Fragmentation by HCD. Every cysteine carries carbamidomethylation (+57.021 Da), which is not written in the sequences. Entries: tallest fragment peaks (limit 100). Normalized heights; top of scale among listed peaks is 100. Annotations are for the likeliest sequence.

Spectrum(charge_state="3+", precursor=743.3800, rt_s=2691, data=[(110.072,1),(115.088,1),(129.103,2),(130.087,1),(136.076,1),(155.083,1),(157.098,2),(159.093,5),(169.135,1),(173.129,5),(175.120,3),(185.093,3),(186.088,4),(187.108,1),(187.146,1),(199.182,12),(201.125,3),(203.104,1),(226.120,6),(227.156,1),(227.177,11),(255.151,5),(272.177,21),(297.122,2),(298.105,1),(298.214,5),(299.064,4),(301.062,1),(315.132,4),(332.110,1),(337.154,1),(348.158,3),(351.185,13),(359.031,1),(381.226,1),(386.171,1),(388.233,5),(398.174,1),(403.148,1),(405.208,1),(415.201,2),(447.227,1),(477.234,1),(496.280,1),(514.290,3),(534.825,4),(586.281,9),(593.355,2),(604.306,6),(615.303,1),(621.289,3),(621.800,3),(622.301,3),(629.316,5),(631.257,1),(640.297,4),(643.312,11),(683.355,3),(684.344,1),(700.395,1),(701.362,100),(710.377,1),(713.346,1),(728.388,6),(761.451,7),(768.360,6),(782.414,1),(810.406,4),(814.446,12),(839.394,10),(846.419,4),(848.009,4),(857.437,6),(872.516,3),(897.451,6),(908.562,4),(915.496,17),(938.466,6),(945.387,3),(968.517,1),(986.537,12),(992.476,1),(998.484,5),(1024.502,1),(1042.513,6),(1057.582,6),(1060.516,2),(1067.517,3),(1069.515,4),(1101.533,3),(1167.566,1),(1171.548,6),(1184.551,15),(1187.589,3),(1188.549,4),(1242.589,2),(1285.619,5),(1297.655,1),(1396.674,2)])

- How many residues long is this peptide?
  Its length is 22 residues.

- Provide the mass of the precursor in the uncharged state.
  Taking the proton mass 1.00728 off the m/z and then multiplying by 3 gives 2227.118 Da.

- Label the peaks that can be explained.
  y1 +R 175.120
y4 +GGV 388.233
y6 +SE 604.306
y7 +P 701.362
y7++ 351.185
y8 +L 814.446
y9 +T 915.496
y10 +A 986.537
y11 +A 1057.582
b2 +IL 227.177
b3 +A 298.214
b5 +SE 514.290
b6 +D 629.316
b7 +V 728.388
b8 +E 857.437
b10 +GQ 1042.513
b11 +E 1171.548
b12 +A 1242.589
y7-H2O 683.355
y10-H2O 968.517
y13-NH3 1297.655
y20-H2O++ 992.476
b5-H2O 496.280
b7-H2O 710.377
b10-H2O 1024.502
b14-H2O 1396.674
a2 199.182
a7 700.395
int(GV-CO) 129.103
int(GV) 157.098
int(PS) 185.093
int(GQ) 186.088
int(EGQ-H2O) 297.122
int(EGQ) 315.132
int(SED) 332.110
int(GQEA) 386.171
int(ASED) 403.148

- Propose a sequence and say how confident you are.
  {"ILASEDVEGQEAATLPSEGGVR": "99%"}

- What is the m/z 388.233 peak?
  The annotation at m/z 388.233 is y4, which stands for the last 4 residues (GGVR), charge 1+.

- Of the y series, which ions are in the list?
  y1, y4, y6, y7, y8, y9, y10 and y11.

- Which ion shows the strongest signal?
  That's y7 at m/z 701.362, in other words the last 7 residues (PSEGGVR), charge 1+.